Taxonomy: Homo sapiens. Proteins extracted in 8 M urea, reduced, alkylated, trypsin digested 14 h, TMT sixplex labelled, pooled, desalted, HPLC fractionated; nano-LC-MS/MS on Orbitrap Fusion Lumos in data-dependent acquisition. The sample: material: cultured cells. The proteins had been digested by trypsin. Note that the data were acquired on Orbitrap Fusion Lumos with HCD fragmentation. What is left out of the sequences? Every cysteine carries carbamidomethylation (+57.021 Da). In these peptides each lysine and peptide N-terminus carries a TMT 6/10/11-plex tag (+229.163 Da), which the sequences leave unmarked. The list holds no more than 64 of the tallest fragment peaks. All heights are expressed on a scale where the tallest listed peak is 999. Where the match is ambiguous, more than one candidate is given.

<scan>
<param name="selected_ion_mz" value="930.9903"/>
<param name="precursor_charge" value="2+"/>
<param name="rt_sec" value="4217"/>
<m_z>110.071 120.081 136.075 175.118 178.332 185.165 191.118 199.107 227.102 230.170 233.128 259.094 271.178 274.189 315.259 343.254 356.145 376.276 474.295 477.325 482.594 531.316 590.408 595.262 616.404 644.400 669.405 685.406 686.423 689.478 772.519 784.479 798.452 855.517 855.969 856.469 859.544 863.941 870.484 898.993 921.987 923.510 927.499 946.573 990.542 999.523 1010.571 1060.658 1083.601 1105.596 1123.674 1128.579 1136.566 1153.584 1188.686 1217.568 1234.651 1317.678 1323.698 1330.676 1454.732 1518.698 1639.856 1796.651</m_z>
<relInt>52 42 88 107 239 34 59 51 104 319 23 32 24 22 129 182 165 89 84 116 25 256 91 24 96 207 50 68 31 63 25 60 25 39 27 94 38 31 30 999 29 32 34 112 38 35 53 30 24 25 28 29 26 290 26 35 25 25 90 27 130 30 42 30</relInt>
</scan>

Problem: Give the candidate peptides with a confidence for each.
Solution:
  IMGIPEEEQM[Oxidation]GLLR [99%]

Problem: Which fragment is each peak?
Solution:
175.12	y1
1217.57	y10
1330.68	y11
343.25	b1
474.30	b2
531.32	b3
644.40	b4
870.48	b6
999.52	b7
1128.58	b8
271.18	y2-NH3
669.41	y6-CH4SO
798.45	y7-CH4SO
1153.58	y10-CH4SO
1454.73	y13-CH4SO
315.26	a1
616.40	a4
898.99	p-CH4SO++
921.99	p-H2O++
356.15	PEE internal
230.17	cleaved tag

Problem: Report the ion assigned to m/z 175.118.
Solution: The m/z 175.118 peak is y1, meaning the last residue (R), charge 1+.